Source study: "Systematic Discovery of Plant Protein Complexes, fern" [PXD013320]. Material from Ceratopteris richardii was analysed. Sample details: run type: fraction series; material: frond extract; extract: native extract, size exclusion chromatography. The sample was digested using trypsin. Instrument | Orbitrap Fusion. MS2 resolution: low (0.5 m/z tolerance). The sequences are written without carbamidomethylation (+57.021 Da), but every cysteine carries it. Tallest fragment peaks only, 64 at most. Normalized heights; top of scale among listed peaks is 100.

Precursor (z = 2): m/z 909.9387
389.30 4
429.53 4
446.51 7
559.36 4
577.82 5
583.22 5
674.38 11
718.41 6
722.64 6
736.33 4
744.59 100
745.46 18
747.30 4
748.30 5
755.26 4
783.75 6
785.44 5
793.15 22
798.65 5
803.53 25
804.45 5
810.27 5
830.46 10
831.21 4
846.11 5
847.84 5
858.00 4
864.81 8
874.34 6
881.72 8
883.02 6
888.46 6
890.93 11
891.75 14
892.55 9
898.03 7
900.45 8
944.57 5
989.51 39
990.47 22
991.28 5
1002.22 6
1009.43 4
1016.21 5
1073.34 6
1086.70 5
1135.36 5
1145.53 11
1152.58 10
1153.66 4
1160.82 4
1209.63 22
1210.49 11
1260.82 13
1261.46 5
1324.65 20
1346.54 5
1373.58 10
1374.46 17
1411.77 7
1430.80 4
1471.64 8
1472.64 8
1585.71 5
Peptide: AYLFDGYWEDIGTIR
Certainty: 99%
Mods: none; Elemental formula: C86H119N19O25; Monoisotopic mass: 1817.8625 Da; Precursor error: +0.2 ppm; Explained intensity: 41%; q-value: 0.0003; Taxon: Ceratopteris richardii; Order taken from the database: A1-Y2, T13-R15
What each peak is: 389.30: y3, 559.36: y5, 674.38: y6, 736.33: y12²⁺, 785.44: y7-H2O, 793.15: y13²⁺, 803.53: y7, 804.45: y7 M+1, 830.46: b7, 989.51: y8, 990.47: y8 M+1, 1145.53: b9, 1152.58: y9, 1153.66: y9 M+1, 1209.63: y10, 1210.49: y10 M+1, 1324.65: y11, 1373.58: b11, 1430.80: b12, 1471.64: y12, 1472.64: y12 M+1